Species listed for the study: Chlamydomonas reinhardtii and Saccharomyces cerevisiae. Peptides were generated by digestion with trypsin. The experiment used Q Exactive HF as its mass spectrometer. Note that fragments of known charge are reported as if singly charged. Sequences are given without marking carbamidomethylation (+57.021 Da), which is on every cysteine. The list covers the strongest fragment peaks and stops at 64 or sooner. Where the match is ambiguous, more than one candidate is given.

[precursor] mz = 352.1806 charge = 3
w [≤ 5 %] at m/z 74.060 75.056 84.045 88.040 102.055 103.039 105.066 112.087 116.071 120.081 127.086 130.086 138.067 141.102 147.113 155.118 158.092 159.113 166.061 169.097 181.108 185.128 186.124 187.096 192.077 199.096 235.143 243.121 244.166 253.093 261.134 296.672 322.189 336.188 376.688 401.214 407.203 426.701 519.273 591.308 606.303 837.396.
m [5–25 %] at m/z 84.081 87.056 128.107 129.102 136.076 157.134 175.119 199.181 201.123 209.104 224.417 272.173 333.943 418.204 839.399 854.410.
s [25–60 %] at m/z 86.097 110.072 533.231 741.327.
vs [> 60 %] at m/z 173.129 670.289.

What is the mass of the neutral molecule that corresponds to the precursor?
Taking the proton mass 1.00728 off the m/z and then multiplying by 3 gives 1053.520 Da.

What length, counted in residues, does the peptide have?
It contains 9 residues.

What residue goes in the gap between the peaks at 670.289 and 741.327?
They sit 71.038 apart, and that matches alanine (A) (residue mass 71.037).

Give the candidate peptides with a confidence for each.
* SLIAHDNER (confidence 99%)

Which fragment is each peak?
imm E-H2O (84.05), imm L/I (86.10), imm N (87.06), imm D (88.04), imm E (102.06), imm H (110.07), imm R-NH3 (112.09), IA-CO internal (157.13), y1-NH3 (158.09), a2 (173.13), y1 (175.12), AH-CO internal (181.11), IA internal (185.13), b2 (201.12), AH internal (209.10), HD internal (253.09), IAH internal (322.19), y3 (418.20), y4 (533.23), y5 (670.29), y6 (741.33), y7 (854.41)